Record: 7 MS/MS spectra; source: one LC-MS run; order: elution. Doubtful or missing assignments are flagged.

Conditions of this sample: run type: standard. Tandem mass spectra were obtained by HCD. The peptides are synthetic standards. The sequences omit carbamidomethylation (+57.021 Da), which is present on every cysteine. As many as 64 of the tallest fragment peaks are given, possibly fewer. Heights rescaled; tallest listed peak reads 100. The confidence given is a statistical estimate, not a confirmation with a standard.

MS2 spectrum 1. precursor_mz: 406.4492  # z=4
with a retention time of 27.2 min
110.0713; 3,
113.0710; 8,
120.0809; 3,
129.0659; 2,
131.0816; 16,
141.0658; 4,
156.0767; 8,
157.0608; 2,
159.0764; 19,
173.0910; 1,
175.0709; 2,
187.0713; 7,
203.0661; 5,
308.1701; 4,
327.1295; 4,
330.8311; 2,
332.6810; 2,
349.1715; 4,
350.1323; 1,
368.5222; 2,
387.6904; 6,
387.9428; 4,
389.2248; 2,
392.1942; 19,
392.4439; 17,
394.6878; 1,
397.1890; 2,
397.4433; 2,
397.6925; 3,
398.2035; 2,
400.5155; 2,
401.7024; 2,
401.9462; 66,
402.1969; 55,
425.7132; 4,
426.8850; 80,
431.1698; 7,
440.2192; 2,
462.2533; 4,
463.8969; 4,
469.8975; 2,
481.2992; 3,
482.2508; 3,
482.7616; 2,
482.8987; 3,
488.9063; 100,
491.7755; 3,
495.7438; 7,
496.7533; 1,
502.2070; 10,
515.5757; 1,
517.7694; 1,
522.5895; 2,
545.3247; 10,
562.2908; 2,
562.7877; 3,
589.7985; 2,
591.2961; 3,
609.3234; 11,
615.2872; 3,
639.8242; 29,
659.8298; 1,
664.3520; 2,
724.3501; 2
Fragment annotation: y1 = 156.0767, y4 = 431.1698, y5 = 502.2070, y6 = 615.2872, y10^2 = 562.7877, y11^2 = 591.2961, y12^2 = 639.8242, y12^3 = 426.8850, y13^3 = 469.8975, y14^3 = 488.9063, y15^3 = 522.5895, y15^4 = 392.1942, b2 = 159.0764, b12^3 = 398.2035, b2-H2O = 141.0658, b4-H2O = 327.1295, b10-H2O^2 = 495.7438, b14-H2O^2 = 659.8298, a2 = 131.0816, precursor-H2O^4 = 401.9462, precursor-NH3^4 = 402.1969, internal-GE = 187.0713, internal-PGPKFH = 664.3520, imm(H) = 110.0713, imm(F) = 120.0809, y15^4 isotope = 392.4439
Peptide matches:
1. GTGEPGPKFHLASGMH (confidence 99%)
Precursor error: +0.4 ppm; Explained intensity: 80%

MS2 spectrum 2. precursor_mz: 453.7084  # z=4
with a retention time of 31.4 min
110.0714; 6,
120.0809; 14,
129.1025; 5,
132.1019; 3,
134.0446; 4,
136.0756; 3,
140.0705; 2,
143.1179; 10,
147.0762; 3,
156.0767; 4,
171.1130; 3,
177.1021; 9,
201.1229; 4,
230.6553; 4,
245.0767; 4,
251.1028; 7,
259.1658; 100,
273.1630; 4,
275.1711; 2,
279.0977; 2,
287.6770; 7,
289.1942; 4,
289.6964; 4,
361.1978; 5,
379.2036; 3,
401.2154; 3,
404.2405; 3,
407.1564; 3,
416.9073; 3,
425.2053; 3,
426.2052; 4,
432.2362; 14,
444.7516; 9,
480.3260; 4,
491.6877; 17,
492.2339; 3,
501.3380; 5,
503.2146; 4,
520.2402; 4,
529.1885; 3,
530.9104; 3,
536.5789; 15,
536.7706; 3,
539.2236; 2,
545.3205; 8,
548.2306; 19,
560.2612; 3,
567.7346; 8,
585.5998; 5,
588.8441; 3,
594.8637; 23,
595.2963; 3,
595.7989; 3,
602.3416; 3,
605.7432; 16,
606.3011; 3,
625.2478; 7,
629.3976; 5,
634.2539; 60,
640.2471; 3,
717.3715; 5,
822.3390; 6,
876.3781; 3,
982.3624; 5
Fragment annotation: y1 = 134.0446, y4 = 529.1885, y7 = 822.3390, y8 = 982.3624, y8^2 = 491.6877, y9^2 = 548.2306, y10^2 = 605.7432, y11^2 = 634.2539, y14^3 = 536.5789, y15^3 = 585.5998, b3 = 361.1978, b4 = 432.2362, b5 = 545.3205, b5^2 = 273.1630, b6 = 602.3416, b7 = 717.3715, b15^3 = 560.2612, y2-H2O = 245.0767, y9-H2O^2 = 539.2236, y11-H2O^2 = 625.2478, a2 = 177.1021, a4 = 404.2405, internal-LG-CO = 143.1179, internal-LG = 171.1130, imm(H) = 110.0714, imm(F) = 120.0809
Peptide matches:
1. GFRALGDICGHVHEED (confidence 99%)
Precursor error: -0.7 ppm; Explained intensity: 49%

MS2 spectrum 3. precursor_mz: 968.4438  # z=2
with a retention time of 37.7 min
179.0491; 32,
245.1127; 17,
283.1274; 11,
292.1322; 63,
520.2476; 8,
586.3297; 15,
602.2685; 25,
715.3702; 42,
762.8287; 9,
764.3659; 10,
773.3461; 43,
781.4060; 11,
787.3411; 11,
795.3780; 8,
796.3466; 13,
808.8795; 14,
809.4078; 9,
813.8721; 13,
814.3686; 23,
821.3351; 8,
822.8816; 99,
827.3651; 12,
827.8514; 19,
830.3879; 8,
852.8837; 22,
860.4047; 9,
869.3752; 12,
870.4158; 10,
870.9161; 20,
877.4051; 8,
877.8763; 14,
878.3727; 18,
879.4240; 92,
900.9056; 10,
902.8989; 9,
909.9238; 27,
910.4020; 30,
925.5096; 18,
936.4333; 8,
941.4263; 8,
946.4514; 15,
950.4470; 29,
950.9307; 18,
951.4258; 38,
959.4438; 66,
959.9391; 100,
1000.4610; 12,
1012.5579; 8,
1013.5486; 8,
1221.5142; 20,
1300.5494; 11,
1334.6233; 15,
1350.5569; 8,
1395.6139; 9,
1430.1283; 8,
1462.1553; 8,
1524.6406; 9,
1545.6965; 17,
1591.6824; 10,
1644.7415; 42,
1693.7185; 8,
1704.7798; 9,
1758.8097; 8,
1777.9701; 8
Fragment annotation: y1 = 179.0491, y2 = 292.1322, y4 = 520.2476, y10 = 1221.5142, y11 = 1350.5569, y13 = 1591.6824, b5 = 586.3297, b6 = 715.3702, b8 = 925.5096, b9 = 1012.5579, b13 = 1545.6965, b13^2 = 773.3461, b14 = 1644.7415, b14^2 = 822.8816, b15^2 = 879.4240, b14-H2O^2 = 813.8721, b14-NH3^2 = 814.3686, b15-H2O^2 = 870.4158, b15-NH3^2 = 870.9161, precursor-H2O^2 = 959.4438, precursor-NH3^2 = 959.9391
Peptide matches:
1. SRTLQEPLSDCEEVLC (confidence 99%)
Precursor error: +0.9 ppm; Explained intensity: 57%

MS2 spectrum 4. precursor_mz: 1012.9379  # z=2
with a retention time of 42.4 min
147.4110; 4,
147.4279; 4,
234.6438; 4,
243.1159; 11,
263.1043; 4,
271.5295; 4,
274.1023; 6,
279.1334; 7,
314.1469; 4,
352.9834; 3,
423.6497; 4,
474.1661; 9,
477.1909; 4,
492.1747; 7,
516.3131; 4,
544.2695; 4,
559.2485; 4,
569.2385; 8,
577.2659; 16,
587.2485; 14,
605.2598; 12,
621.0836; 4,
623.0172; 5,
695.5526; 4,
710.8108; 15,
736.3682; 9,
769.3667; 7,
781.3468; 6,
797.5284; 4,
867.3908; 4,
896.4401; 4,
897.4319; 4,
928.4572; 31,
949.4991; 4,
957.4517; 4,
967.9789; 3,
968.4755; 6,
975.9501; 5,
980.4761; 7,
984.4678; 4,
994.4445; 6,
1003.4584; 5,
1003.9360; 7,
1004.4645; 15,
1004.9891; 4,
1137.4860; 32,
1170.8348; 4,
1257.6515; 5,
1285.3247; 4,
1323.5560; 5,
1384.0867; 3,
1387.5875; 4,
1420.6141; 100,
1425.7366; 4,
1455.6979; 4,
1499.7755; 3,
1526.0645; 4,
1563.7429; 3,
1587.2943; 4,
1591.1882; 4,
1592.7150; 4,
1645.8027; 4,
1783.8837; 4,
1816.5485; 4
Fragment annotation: y11 = 1137.4860, y12 = 1323.5560, y13 = 1420.6141, y13^2 = 710.8108, b5 = 492.1747, b6 = 605.2598, b5-H2O = 474.1661, b6-H2O = 587.2485, a6 = 577.2659, precursor-H2O^2 = 1003.9360, internal-SEG = 274.1023
Peptide matches:
1. SMSEGIPWPSSEDMGTARS (confidence 60%)

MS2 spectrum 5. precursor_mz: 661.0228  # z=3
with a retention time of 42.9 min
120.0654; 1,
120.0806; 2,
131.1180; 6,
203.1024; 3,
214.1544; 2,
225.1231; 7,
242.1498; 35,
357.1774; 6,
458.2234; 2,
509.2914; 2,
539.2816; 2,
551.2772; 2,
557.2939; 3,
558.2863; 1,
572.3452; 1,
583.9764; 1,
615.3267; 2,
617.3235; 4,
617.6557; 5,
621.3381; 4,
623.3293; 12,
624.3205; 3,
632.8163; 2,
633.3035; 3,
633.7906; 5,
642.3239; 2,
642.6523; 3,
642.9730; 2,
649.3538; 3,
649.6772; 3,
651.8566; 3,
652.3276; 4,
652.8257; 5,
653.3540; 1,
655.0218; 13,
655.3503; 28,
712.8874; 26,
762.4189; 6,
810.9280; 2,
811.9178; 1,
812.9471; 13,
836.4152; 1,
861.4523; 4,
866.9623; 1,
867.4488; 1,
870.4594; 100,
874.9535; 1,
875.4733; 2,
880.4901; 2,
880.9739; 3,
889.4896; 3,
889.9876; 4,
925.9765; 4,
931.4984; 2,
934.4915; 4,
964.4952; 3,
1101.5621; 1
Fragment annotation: y1 = 120.0654, y9 = 964.4952, y10 = 1101.5621, y10^2 = 551.2772, y13^2 = 712.8874, y14^2 = 762.4189, y15^2 = 812.9471, y16^2 = 870.4594, y17^2 = 934.4915, y17^3 = 623.3293, b2 = 242.1498, b3 = 357.1774, b4 = 458.2234, b5 = 557.2939, b9^2 = 509.2914, b16^2 = 874.9535, b17^2 = 931.4984, y16-H2O^2 = 861.4523, y17-NH3^2 = 925.9765, b2-NH3 = 225.1231, b5-H2O = 539.2816, a2 = 214.1544, precursor-H2O^3 = 655.0218, precursor-NH3^3 = 655.3503
Peptide matches:
1. LQDTVPLLHGASRCLSLT (confidence 99%)
Precursor error: +0.2 ppm; Explained intensity: 76%

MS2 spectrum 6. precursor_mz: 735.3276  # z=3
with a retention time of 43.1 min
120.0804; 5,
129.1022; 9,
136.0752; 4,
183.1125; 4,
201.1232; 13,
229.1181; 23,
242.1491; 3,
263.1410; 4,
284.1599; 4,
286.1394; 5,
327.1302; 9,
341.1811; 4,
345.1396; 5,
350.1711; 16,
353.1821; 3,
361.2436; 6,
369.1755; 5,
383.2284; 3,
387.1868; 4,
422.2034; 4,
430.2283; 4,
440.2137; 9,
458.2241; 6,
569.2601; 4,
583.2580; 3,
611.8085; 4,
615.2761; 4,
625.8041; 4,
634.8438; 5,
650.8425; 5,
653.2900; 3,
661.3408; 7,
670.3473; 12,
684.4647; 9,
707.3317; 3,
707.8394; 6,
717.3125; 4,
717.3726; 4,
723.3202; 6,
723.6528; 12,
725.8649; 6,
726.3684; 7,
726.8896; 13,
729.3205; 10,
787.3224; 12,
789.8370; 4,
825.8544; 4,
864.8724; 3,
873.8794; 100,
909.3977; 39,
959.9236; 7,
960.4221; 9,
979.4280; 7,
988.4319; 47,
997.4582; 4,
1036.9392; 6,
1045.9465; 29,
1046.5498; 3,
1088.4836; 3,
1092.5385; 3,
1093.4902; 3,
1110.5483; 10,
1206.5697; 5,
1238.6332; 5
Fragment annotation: y3 = 350.1711, y12^2 = 789.8370, y14^2 = 873.8794, y15^2 = 909.3977, y16^2 = 959.9236, y17^2 = 988.4319, y18^2 = 1045.9465, b2 = 229.1181, b3 = 286.1394, b4 = 387.1868, b5 = 458.2241, y14-H2O^2 = 864.8724, y17-H2O^2 = 979.4280, y18-H2O^2 = 1036.9392, b4-H2O = 369.1755, b5-H2O = 440.2137, a2 = 201.1232, a5 = 430.2283, precursor-H2O^3 = 729.3205, internal-TAPA = 341.1811, internal-DGTA = 345.1396, imm(F) = 120.0804, imm(Y) = 136.0752, y16^2 isotope = 960.4221
Peptide matches:
1. LDGTAPACFHYCRASFPSF (confidence 90%)
Precursor error: -0.3 ppm; Explained intensity: 62%

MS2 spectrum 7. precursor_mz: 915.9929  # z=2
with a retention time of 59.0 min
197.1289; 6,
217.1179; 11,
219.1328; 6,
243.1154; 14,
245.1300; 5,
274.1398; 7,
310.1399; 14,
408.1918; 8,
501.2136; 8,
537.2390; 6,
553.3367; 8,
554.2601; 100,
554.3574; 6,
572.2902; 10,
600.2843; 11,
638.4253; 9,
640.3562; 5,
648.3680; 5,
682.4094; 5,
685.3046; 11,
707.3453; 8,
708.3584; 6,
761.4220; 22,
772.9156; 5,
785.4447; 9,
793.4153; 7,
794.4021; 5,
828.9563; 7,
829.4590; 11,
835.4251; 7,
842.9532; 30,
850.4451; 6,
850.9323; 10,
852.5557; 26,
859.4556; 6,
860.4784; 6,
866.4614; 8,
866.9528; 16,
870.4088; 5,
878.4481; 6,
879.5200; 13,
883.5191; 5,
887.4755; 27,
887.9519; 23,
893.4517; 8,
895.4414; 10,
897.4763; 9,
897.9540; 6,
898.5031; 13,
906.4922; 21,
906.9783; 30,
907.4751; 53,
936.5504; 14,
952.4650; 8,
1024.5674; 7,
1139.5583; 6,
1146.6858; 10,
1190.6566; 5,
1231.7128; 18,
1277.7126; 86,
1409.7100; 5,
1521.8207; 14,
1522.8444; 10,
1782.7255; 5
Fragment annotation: y2 = 310.1399, y4 = 554.2601, y5 = 685.3046, y7 = 895.4414, y8 = 952.4650, y14^2 = 866.4614, b2 = 197.1289, b7 = 879.5200, b8 = 936.5504, b10 = 1146.6858, b11 = 1277.7126, b13 = 1521.8207, b13^2 = 761.4220, b14^2 = 842.9532, y4-NH3 = 537.2390, precursor-H2O^2 = 906.9783, precursor-NH3^2 = 907.4751, internal-LM = 245.1300, internal-PFY = 408.1918
Peptide matches:
1. VPILNRWGPLMPFYQ (confidence 99%)
Precursor error: +3.4 ppm; Explained intensity: 52%